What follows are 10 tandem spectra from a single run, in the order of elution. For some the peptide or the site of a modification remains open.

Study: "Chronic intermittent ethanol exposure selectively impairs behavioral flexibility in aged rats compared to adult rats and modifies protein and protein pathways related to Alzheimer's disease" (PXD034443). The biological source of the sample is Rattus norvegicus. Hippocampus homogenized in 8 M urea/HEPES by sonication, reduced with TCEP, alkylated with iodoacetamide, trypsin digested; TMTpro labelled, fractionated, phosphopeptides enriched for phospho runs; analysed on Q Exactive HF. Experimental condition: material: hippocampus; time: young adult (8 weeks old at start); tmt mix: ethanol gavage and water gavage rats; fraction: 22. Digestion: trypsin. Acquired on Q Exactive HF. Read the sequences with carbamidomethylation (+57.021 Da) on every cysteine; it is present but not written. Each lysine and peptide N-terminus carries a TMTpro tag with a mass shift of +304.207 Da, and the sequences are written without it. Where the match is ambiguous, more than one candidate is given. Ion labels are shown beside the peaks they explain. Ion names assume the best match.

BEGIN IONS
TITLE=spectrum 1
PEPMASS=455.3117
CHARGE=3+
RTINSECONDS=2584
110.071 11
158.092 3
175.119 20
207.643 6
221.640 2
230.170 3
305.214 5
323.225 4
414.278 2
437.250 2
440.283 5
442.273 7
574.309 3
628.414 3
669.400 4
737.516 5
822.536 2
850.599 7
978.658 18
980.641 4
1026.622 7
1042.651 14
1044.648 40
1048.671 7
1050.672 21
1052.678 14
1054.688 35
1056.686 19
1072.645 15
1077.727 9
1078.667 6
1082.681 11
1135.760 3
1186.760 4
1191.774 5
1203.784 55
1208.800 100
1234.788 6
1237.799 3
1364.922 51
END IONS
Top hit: unknown
Measured neutral mass: 1362.913 Da

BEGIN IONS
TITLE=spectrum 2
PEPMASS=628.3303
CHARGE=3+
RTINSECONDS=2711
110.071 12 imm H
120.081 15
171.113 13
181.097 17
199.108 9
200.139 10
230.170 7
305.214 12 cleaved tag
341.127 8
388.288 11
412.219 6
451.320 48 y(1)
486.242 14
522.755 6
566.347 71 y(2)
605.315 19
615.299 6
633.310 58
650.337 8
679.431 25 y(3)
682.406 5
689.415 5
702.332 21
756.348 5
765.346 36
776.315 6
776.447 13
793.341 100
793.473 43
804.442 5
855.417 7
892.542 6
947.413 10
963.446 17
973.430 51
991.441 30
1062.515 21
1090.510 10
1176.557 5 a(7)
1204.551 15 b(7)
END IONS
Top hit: QCLHCNSIDK
How sure: low
Other candidates: nothing close
Measured neutral mass: 1881.969 Da

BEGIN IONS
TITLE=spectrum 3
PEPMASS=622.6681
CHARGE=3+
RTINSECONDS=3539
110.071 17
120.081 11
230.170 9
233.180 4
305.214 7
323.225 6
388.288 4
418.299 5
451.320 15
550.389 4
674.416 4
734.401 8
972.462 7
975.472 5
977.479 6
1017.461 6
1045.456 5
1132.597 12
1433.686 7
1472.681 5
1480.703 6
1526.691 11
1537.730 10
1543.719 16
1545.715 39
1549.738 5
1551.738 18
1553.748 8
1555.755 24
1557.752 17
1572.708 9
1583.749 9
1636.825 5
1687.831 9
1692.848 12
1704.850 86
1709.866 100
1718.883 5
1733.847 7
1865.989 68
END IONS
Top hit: unknown
Measured neutral mass: 1864.982 Da

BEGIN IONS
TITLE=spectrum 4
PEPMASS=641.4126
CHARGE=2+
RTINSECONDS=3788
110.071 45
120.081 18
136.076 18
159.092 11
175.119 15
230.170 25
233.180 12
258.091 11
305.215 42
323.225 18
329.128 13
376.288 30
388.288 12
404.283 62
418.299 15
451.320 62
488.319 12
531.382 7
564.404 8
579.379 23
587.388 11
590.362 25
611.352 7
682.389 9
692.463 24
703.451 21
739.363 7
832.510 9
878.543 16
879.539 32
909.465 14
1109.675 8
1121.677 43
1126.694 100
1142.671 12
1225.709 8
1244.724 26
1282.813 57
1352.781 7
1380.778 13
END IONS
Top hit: none found
Measured neutral mass: 1280.811 Da

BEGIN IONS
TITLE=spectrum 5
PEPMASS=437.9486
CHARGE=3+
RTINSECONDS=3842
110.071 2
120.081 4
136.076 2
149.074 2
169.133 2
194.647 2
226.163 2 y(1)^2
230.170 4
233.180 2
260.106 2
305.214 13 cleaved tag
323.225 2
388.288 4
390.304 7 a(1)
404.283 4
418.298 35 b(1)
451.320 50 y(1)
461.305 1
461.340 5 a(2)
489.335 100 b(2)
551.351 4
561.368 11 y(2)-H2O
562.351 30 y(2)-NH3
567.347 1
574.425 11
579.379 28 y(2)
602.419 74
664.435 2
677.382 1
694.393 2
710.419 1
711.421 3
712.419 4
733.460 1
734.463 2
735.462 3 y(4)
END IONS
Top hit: IASGVQK isolated at M+1
How sure: medium
Other candidates: nothing close
Measured neutral mass: 1310.824 Da (M+1 peak)

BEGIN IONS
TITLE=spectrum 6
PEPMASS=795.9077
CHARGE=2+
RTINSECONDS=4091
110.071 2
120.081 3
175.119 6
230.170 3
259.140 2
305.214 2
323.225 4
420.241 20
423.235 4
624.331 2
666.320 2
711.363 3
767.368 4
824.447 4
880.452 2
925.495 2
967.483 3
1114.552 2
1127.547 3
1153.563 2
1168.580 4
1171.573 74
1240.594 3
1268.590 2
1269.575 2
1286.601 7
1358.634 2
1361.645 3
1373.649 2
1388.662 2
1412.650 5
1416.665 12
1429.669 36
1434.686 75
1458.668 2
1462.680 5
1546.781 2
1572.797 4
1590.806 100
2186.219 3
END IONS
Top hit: no confident match
Measured neutral mass: 1589.801 Da

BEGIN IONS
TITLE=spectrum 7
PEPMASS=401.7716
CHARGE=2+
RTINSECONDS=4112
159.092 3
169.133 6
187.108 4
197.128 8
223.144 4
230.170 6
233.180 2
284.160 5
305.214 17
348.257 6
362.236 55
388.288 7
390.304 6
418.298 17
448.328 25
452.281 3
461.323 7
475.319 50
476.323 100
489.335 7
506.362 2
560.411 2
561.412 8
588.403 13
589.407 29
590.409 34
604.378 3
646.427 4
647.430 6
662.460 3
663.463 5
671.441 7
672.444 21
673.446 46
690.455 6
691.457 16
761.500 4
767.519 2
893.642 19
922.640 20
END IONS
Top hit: unassigned
Measured neutral mass: 801.529 Da

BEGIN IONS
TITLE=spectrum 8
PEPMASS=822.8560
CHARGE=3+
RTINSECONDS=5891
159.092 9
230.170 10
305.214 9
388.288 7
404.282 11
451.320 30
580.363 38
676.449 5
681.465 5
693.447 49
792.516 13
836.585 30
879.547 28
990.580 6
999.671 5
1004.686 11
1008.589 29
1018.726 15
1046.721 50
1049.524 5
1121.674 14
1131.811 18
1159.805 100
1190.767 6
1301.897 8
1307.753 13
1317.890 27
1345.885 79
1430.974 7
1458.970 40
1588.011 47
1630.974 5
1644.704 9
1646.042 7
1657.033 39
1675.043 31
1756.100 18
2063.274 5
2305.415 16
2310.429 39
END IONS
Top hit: not identified
Measured neutral mass: 2465.546 Da

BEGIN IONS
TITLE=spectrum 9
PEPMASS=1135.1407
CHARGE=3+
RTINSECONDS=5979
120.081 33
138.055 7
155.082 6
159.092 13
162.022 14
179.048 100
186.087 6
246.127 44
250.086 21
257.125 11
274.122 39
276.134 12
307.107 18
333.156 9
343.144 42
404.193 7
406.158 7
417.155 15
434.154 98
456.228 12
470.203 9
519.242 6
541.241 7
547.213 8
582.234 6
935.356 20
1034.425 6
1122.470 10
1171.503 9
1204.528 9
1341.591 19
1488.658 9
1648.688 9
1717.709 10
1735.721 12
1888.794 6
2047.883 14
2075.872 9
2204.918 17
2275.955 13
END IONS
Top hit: unassigned
Measured neutral mass: 3402.400 Da

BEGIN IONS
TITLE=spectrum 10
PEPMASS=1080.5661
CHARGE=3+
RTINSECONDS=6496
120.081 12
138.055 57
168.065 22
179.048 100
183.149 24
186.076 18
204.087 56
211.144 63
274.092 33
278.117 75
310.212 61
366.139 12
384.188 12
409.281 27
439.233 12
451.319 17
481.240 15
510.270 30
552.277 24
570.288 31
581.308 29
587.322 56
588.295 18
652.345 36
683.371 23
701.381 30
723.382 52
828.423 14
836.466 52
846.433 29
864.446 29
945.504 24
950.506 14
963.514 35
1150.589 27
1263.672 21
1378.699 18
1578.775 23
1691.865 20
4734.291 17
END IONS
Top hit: no peptide assigned
Measured neutral mass: 3238.676 Da